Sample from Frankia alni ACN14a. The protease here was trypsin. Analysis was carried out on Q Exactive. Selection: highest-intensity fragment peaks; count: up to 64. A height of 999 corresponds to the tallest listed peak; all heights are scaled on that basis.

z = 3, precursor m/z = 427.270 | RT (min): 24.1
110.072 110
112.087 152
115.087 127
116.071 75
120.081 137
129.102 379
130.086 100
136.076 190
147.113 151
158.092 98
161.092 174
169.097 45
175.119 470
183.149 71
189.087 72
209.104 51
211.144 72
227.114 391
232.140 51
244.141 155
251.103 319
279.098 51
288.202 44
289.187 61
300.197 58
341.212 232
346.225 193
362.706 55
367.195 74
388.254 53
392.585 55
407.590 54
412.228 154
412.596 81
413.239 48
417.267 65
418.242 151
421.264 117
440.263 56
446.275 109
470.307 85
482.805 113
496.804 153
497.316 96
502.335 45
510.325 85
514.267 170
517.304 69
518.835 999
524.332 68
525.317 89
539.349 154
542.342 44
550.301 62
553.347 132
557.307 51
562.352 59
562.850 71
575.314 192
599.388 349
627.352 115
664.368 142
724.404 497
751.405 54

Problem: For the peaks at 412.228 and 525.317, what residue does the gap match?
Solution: Delta = 113.089; match: leucine or isoleucine (L/I) (residue mass 113.084).

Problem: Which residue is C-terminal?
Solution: R, that is, arginine.

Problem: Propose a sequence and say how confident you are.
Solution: SRPAIRPTLLR (prob. 0.99)

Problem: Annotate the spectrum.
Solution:
175.119: y1
288.202: y2
502.335: y4
599.388: y5
300.197: y5 2+
470.307: y8 2+
518.835: y9 2+
346.225: y9 3+
244.141: b2
412.228: b4
525.317: b5
341.212: b6 2+
440.263: b8 2+
496.804: b9 2+
553.347: b10 2+
158.092: y1-NH3
510.325: y9-NH3 2+
227.114: b2-NH3
421.264: prec-H2O 3+
169.097: PA internal
112.087: imm(R-NH3)